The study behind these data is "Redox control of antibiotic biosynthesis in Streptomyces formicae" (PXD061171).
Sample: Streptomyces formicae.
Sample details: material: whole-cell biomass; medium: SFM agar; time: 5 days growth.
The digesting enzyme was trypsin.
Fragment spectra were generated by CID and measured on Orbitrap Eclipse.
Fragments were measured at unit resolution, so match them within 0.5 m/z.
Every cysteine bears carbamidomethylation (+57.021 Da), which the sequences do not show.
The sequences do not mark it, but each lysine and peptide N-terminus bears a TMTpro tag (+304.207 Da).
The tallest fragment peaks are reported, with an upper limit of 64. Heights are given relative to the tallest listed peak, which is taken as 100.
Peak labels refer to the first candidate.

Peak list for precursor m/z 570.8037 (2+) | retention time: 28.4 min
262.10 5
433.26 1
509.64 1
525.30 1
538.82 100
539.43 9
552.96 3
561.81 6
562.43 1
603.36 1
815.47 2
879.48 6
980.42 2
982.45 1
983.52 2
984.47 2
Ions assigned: 262.10 y(2) +SR, 433.26 b(1) +Q, 603.36 b(3) +AV, 879.48 b(5) +M[Oxidation]E, 561.81 parent-H2O++
Rank 1: QAVM[Oxidation]ESR (90%)
PTMs: oxidation on M4
Formula: C40[13C]7H82N12[15N]2O16S
Mass error: -0.1 ppm
Bond coverage: 3 of 6
Protein: Putative secreted protein (KY5_0969, A0A291Q3B4)
Protein positions: 131-137
Observed mass: 1139.593 Da
Residues the ladder does not order: A2-V3, M4-E5, S6-R7